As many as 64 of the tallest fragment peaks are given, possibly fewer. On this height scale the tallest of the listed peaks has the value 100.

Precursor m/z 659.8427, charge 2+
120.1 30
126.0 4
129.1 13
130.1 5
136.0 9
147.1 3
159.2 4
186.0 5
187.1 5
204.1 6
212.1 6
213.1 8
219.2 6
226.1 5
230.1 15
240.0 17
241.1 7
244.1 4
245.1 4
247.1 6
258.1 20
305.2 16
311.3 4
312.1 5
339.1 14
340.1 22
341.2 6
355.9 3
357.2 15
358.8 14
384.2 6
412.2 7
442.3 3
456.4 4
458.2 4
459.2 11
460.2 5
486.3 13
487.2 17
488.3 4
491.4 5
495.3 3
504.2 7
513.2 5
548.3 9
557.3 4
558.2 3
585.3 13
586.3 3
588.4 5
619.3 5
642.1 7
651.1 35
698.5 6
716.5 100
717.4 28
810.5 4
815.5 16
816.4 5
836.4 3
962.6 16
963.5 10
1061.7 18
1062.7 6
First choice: QEVFVPAGWTGK - confident, 99%
Chemical formula: C62H91N15O17; Calculated mass: 1317.6717 Da; Bond coverage: 10 of 11; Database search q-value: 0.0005; Measured neutral mass: 1317.671 Da; Cleavage: one end was not made by the enzyme
Peak assignments:
147.1,y1
204.1,y2
305.2,y3
491.4,y4
548.3,y5
619.3,y6
716.5,y7
358.8,y7++
815.5,y8
962.6,y9
1061.7,y10
258.1,b2
357.2,b3
504.2,b4
129.1,y1-H2O
187.1,y2-NH3
698.5,y7-H2O
240.0,b2-H2O
339.1,b3-H2O
340.1,b3-NH3
486.3,b4-H2O
487.2,b4-NH3
585.3,b5-H2O
810.5,b8-H2O
230.1,a2
651.1,precursor-H2O++
120.1,imm. F
159.2,imm. W
488.3,b4-NH3 M+1
717.4,y7 M+1
816.4,y8 M+1
963.5,y9 M+1
1062.7,y10 M+1

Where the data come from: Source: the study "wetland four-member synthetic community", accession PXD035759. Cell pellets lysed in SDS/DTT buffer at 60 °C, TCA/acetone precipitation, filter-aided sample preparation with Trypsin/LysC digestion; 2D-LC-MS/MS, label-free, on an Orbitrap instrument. Recorded for this sample: organism: Ruminiclostridium cellulolyticum + Desulfovibrio vulgaris + Methanospirillum hungatei + Methanosaeta concilii; strain: H10 + Hildenborough + JF-1 + GP6; material: cells (quad-culture cell pellet); medium: modified VM medium with 10 g/L cellulose. Proteins were cut into peptides with trypsin. Setup: LTQ Orbitrap Elite, HCD. MS2 resolution: low (0.5 m/z tolerance).